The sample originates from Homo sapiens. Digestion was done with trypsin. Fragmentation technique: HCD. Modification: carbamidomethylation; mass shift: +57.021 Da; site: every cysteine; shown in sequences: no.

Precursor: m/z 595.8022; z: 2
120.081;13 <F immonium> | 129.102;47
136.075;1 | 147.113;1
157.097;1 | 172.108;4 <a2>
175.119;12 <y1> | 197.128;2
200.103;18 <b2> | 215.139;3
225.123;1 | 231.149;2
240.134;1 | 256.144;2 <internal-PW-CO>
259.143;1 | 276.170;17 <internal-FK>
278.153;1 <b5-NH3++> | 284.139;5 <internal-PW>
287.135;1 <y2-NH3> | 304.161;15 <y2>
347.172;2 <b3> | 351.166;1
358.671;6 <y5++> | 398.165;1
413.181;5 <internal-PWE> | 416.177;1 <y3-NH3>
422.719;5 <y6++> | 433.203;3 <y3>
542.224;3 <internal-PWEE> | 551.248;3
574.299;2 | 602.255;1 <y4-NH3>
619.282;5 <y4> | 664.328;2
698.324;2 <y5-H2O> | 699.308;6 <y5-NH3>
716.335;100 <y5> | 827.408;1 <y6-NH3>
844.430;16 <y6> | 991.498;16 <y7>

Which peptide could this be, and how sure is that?
[Carbamyl]-GVFKPWEER
Probability: 0.99
Next best: none